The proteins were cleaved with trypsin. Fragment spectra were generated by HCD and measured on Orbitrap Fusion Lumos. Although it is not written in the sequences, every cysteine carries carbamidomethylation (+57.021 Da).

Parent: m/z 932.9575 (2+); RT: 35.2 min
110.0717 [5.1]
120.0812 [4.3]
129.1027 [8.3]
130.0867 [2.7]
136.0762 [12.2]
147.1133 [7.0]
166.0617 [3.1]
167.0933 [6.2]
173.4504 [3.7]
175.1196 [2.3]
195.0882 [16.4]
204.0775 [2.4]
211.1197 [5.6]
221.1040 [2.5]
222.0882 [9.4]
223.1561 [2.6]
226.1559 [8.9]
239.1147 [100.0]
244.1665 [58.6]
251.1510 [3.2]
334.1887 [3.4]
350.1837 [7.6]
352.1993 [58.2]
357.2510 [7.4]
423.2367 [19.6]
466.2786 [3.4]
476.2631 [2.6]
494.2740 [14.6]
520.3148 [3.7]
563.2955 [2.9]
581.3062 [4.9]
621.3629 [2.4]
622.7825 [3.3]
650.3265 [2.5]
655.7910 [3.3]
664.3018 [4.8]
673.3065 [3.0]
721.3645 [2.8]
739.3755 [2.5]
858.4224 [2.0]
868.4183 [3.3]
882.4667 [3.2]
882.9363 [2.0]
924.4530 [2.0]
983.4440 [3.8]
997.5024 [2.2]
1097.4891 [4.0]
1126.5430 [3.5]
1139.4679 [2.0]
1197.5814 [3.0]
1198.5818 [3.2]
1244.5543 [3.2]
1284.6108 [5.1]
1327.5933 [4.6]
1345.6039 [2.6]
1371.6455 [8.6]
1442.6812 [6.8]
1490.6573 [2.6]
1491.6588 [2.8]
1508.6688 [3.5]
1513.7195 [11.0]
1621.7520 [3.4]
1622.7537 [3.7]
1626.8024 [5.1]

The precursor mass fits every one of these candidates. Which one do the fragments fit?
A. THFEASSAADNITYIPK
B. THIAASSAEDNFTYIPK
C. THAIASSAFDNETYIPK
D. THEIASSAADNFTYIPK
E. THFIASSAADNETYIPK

B
Matching the b and y ions to the spectrum gives 13 for A, 29 for B, 22 for C, 18 for D and 13 for E.

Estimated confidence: 99%
Explained peaks: 110.0717 [Imm-H] | 120.0812 [Imm-F] | 129.1027 [y1-18] | 130.0867 [y1-17] | 136.0762 [Imm-Y] | 147.1133 [y1] | 211.1197 [a2] | 221.1040 [b2-18] | 223.1561 [HI-28 internal] | 226.1559 [y2-18] | 239.1147 [b2] | 244.1665 [y2] | 251.1510 [HI internal] | 334.1887 [b3-18] | 352.1993 [b3] | 357.2510 [y3] | 423.2367 [b4] | 466.2786 [a5] | 476.2631 [b5-18] | 494.2740 [b5] | 520.3148 [y4] | 563.2955 [b6-18] | 581.3062 [b6] | 621.3629 [y5] | 622.7825 [b12(2+)] | 650.3265 [b7-18] | 664.3018 [b13-18(2+)] | 673.3065 [b13(2+)] | 721.3645 [b8-18] | 739.3755 [b8] | 868.4183 [b9] | 882.4667 [y7] | 924.4530 [precursor-17(2+)] | 983.4440 [b10] | 997.5024 [y8] | 1097.4891 [b11] | 1126.5430 [y9] | 1197.5814 [y10] | 1198.5818 [y10 isotope] | 1244.5543 [b12] | 1284.6108 [y11] | 1327.5933 [b13-18] | 1345.6039 [b13] | 1371.6455 [y12] | 1442.6812 [y13] | 1490.6573 [b14-18] | 1491.6588 [b14-18 isotope] | 1508.6688 [b14] | 1513.7195 [y14] | 1621.7520 [b15] | 1622.7537 [b15 isotope] | 1626.8024 [y15]